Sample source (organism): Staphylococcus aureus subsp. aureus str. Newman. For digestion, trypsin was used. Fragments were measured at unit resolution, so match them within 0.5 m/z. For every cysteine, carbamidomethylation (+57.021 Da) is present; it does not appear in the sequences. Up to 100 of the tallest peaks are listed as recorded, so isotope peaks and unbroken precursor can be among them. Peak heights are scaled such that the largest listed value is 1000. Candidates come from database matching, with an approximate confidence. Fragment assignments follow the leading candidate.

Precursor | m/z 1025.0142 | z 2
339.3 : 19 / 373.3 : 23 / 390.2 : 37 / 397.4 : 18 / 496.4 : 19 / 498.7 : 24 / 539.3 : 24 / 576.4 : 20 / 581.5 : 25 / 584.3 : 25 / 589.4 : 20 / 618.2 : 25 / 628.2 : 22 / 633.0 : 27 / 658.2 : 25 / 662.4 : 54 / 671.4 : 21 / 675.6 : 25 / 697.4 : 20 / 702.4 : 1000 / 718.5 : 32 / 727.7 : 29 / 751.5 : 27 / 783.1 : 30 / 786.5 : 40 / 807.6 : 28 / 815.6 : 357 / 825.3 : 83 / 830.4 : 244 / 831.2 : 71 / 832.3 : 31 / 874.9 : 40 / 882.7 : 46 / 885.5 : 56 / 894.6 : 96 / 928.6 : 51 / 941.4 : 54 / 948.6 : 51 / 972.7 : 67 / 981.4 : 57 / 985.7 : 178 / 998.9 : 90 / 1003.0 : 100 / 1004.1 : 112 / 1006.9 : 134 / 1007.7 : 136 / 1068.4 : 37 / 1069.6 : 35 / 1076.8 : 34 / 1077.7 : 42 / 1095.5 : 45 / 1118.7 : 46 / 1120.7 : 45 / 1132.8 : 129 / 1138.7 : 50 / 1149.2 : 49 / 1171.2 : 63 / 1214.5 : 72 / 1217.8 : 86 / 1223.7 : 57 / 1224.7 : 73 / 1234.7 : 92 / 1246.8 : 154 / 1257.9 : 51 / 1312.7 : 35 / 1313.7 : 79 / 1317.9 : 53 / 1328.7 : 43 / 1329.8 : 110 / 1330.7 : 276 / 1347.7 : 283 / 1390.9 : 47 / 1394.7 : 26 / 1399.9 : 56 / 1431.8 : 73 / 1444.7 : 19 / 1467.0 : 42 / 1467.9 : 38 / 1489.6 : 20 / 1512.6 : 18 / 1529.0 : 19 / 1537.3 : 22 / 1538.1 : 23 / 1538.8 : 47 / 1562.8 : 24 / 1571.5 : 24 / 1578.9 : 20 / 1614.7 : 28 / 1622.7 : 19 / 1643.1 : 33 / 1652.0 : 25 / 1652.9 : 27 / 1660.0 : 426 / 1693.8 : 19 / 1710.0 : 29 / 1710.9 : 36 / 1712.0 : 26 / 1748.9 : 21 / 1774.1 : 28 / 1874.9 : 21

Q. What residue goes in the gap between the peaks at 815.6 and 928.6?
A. Measured gap 113.0 versus residue mass 113.1: a match to leucine or isoleucine (L/I).

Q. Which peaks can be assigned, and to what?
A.
y6 702.4
y7 +L 815.6
y8 +L 928.6
y9 +G 985.7
y10 +F 1132.8
y11 +N 1246.8
y12 +A 1317.9
y13 +N 1431.8
y14 +M 1562.8
y15 +P 1660.0
y15++ 830.4
y16++ +Q 894.6
b3 +NFQ 390.2
b11 1234.7
b12 +L 1347.7
b13 +P 1444.7
b16 +SLE 1774.1
b17 +T 1874.9
b3-NH3 373.3
b7-NH3 786.5
b11-NH3 1217.8
b12-H2O 1329.8
b12-NH3 1330.7

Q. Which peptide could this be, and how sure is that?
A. NFQPMNANFGLLPSLETR [very strong, 99%]

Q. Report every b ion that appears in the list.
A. b3, b11, b12, b13, b16 and b17.